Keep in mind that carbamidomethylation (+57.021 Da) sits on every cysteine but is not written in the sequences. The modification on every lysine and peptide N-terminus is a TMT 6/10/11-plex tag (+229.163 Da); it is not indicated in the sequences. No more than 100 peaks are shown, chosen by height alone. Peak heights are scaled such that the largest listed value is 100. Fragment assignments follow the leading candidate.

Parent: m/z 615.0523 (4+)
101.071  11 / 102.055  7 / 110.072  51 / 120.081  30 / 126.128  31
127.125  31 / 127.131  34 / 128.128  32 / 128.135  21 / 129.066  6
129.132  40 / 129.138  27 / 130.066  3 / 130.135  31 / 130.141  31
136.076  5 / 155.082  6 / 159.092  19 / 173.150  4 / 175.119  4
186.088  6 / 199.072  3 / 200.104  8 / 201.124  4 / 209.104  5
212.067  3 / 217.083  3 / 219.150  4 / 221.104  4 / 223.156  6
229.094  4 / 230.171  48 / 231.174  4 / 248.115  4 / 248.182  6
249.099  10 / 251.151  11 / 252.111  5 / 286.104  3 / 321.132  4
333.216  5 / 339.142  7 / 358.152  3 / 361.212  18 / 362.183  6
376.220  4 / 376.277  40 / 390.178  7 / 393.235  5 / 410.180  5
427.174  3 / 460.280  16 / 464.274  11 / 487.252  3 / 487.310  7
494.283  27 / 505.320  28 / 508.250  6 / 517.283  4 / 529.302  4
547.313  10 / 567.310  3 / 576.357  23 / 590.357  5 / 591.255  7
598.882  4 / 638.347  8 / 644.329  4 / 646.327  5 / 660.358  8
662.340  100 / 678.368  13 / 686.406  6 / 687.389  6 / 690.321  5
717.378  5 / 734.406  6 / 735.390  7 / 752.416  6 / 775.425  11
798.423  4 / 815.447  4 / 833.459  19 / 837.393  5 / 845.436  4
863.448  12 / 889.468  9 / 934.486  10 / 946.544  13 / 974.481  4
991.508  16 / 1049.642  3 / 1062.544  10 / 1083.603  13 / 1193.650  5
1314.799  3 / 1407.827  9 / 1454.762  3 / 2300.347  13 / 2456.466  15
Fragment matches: [(390.178, "y3"), (591.255, "y5"), (690.321, "y6"), (837.393, "y7"), (393.235, "b1"), (494.283, "b2"), (678.368, "b4"), (735.390, "b5"), (863.448, "b6"), (934.486, "b7"), (991.508, "b8"), (1062.544, "b9"), (660.358, "b4-H2O"), (717.378, "b5-H2O"), (845.436, "b6-H2O"), (974.481, "b8-NH3"), (200.104, "int(AGA)"), (321.132, "int(SNH-H2O)"), (339.142, "int(SNH)"), (410.180, "int(SNHA)"), (101.071, "Q immonium"), (102.055, "E immonium"), (110.072, "H immonium"), (120.081, "F immonium"), (136.076, "Y immonium"), (230.171, "cleaved tag"), (126.128, "reporter ion"), (127.125, "reporter ion"), (127.131, "reporter ion"), (128.128, "reporter ion"), (128.135, "reporter ion"), (129.132, "reporter ion"), (129.138, "reporter ion"), (130.135, "reporter ion"), (130.141, "reporter ion"), (231.174, "cleaved tag isotope")]
Best match: YTPSGQAGAAASESLFVSNHAY 99%
Modifications: only the fixed ones
Mass error: -0.4 ppm
Intensity explained: 50%
Bonds covered: 12 of 21
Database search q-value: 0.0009
Observed mass: 2456.180 Da
Order not fixed by the main ion series: P3-S4, A10-L15, S18-N19, H20-Y22

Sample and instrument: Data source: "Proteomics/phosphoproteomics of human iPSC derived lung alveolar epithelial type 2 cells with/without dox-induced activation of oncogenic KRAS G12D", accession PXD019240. The sample was sourced from Homo sapiens. Conditions of this sample: strain: iPSC line with NKX2-1 GFP and SFTPC tdTomato reporters; material: iPSC-derived alveolar epithelial type 2 cells; genotype: doxycycline-inducible KRAS G12D in AAVS1; extract: whole proteome; tmt mix: doxycycline vs vehicle. Peptides were generated by digestion with trypsin. The data come from Q Exactive HF-X. These are deconvoluted peaks, so an ion of higher charge, the precursor included, can appear at its 1+ m/z.